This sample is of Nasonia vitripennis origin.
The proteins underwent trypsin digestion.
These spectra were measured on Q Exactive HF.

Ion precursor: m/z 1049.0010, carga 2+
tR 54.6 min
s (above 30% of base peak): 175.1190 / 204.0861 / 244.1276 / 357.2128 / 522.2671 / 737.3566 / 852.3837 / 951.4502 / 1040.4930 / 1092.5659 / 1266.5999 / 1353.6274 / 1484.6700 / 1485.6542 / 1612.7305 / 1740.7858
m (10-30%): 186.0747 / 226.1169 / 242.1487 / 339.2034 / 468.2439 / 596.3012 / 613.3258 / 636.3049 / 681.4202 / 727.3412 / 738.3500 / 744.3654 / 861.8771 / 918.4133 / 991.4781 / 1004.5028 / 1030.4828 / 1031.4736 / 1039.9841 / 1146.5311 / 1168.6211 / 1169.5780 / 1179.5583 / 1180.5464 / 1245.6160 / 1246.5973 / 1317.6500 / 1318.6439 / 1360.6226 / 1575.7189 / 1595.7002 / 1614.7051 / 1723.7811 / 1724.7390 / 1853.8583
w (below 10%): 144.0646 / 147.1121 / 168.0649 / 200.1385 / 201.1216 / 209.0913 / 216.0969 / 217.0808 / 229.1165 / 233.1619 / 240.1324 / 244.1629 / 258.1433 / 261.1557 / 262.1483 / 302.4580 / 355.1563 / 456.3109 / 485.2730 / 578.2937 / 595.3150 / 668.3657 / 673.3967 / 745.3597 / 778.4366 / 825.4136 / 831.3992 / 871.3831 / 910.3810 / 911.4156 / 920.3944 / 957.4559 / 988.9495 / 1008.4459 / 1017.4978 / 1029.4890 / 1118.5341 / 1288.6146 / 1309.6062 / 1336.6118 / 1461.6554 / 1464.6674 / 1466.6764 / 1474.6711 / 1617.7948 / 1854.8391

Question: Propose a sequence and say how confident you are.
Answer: DKIQQMSSEVVDTNPYSR (99%)

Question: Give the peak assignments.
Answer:
175.1190 → y1
201.1216 → int(EV-CO)
216.0969 → int(TN)
217.0808 → int(SE)
226.1169 → b2-H2O
229.1165 → int(EV)
242.1487 → int(IQ)
244.1276 → b2
262.1483 → y2
339.2034 → b3-H2O
357.2128 → b3
468.2439 → b4-NH3
485.2730 → b4
522.2671 → y4
595.3150 → b5-H2O
596.3012 → b5-NH3
613.3258 → b5
636.3049 → y5
727.3412 → b6-NH3
737.3566 → y6
744.3654 → b6
831.3992 → b7
852.3837 → y7
861.8771 → y15-H2O++
918.4133 → b16++
951.4502 → y8
991.4781 → y17++
1039.9841 → p-H2O++
1040.4930 → p-NH3++
1146.5311 → b10
1179.5583 → y10
1245.6160 → b11
1266.5999 → y11
1336.6118 → y12-NH3
1353.6274 → y12
1360.6226 → b12
1466.6764 → y13-H2O
1484.6700 → y13
1575.7189 → b14
1595.7002 → y14-NH3
1612.7305 → y14
1723.7811 → y15-NH3
1740.7858 → y15
1853.8583 → y16

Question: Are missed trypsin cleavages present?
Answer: Yes; the enzyme missed 1, after K2.

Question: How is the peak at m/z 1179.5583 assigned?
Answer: Peak at m/z 1179.5583, assigned y10: the last 10 residues (EVVDTNPYSR), charge 1+.

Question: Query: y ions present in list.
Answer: y1, y2, y4, y5, y6, y7, y8, y10, y11, y12, y13, y14, y15, y16 and y17.

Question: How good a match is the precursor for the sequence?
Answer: Error in ppm: +1.4 (calculated m/z 1048.9995).